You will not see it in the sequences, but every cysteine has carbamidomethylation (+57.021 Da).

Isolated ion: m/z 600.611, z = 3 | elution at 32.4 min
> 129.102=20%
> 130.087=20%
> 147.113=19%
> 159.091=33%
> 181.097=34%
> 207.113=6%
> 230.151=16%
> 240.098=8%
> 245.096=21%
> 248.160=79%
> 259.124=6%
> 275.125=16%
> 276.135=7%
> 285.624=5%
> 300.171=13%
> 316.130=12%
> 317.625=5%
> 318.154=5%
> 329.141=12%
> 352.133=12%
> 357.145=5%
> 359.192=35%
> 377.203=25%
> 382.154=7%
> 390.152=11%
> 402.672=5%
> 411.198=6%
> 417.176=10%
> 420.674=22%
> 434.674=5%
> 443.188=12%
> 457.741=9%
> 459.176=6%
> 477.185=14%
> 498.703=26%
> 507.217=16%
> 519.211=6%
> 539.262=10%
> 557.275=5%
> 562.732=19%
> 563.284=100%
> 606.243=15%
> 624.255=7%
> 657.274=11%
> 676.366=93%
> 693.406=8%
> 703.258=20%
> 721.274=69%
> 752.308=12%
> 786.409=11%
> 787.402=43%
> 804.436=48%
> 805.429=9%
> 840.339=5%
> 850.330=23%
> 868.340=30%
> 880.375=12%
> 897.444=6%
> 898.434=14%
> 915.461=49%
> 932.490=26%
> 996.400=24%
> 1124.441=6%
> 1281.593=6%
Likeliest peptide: M[Oxidation]PHHDSFQQLWETK
Probability correct: 99%
PTMs: oxidation on M1 | Elemental formula: C80H114N22O24S | Explained intensity: 78% | Backbone bonds with an ion: 12 of 13 | Species: Sordaria macrospora | Residues the ladder does not order: M1-P2
Fragment ions:
ion	m/z
y1+	147.11
y2+	248.16
y3+	377.20
y4+	563.28
y5+	676.37
y7+	932.49
b2+	245.10
b3+	382.15
b4+	519.21
b5++	317.63
b6+	721.27
b7+	868.34
b7++	434.67
b8+	996.40
b8++	498.70
b9++	562.73
y1-H2O+	129.10
y1-NH3+	130.09
y2-H2O+	230.15
y3-H2O+	359.19
y6-H2O+	786.41
y6-NH3+	787.40
y7-NH3+	915.46
y7-H2O++	457.74
b2-CH4SO+	181.10
b3-CH4SO+	318.15
b6-CH4SO+	657.27
b6-H2O+	703.26
b6-H2O++	352.13
b7-H2O+	850.33
internal-HH	275.13
internal-FQ	276.14
internal-LW	300.17
internal-WE	316.13
internal-HHD	390.15
internal-WET	417.18
internal-HHDS	477.19
internal-QLWE	557.28
Imm-W	159.09

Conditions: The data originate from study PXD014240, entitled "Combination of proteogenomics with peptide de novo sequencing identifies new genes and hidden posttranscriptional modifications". The origin of the sample is Sordaria macrospora. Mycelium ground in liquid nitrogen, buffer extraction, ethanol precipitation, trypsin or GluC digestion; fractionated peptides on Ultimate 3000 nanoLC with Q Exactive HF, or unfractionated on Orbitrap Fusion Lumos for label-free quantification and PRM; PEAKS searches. Digestion protease: trypsin.